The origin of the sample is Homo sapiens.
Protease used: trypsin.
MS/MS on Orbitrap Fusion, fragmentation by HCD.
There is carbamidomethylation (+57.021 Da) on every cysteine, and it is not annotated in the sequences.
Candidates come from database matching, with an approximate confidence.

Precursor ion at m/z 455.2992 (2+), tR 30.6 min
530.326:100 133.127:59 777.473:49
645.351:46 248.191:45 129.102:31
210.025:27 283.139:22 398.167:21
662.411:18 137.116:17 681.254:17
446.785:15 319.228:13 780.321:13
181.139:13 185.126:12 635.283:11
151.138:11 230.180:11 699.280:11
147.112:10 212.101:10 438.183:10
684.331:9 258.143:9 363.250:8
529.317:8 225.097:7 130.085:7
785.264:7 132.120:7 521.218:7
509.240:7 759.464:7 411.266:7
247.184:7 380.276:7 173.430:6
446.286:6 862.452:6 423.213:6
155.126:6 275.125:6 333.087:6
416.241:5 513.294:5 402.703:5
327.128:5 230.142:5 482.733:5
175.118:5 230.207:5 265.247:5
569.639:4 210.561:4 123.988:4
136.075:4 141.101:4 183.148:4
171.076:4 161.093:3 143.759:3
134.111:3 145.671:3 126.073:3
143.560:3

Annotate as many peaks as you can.
151.138 y1 +K[Label:2H(4)], 248.191 y2 +P, 319.228 y3 +A, 530.326 y5 +PN, 645.351 y6 +D, 777.473 y7 +K[Label:2H(4)], 265.247 b2 +K[Label:2H(4)]K[Label:2H(4)], 380.276 b3 +D, 662.411 b6 +PNA, 759.464 b7 +P, 133.127 y1-H2O, 134.111 y1-NH3, 230.180 y2-H2O, 416.241 y4-NH3, 513.294 y5-NH3, 363.250 b3-NH3, 446.785 prec-NH3++, 212.101 internal PN, 283.139 internal PNA, 327.128 internal DPN, 398.167 internal DPNA

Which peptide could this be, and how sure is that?
K[Label:2H(4)]K[Label:2H(4)]DPNAPK[Label:2H(4)]
Chance of being right: 99%